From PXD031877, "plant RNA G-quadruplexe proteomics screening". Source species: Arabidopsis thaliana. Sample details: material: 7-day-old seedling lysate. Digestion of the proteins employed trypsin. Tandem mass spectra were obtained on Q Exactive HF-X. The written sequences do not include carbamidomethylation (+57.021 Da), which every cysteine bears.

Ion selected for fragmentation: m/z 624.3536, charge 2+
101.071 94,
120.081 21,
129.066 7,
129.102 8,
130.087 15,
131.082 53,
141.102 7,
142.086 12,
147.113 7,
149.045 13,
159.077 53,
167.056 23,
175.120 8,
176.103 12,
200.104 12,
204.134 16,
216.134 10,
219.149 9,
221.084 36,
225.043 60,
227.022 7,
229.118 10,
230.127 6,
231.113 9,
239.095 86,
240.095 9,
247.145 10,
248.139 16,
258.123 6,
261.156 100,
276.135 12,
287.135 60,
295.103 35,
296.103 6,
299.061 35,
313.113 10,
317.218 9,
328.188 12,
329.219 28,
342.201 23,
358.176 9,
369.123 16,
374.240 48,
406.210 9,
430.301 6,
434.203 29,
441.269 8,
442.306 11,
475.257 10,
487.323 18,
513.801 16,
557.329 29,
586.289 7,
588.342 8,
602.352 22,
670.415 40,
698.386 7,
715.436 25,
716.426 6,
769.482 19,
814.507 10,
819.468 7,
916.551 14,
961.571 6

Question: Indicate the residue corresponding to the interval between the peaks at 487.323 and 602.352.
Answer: Subtraction gives 115.029, which matches the residue mass of aspartate (D) (115.027).

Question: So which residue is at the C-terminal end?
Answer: Asparagine [N].

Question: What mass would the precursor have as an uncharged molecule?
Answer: Using (m/z − 1.00728) × 2, the mass is 1246.693 Da.

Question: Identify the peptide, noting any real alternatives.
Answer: SAQFVLDLLKN, 0.99

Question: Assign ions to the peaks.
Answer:
Q immonium	101.07
F immonium	120.08
a2	131.08
b2	159.08
y2	261.16
b3	287.14
int VLD	328.19
int LDL	342.20
y3	374.24
a4	406.21
b4	434.20
int VLDL	441.27
int FVLD	475.26
y4	487.32
y5	602.35
y6	715.44
y7	814.51
y8	961.57

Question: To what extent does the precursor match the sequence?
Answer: The deviation from the calculated m/z of 624.3533 is +0.4 ppm.

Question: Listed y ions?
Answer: y2, y3, y4, y5, y6, y7 and y8.

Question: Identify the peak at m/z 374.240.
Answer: Ion: y3. m/z: 374.240. Corresponds to the last 3 residues (LKN), charge 1+.

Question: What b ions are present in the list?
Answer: b2, b3 and b4.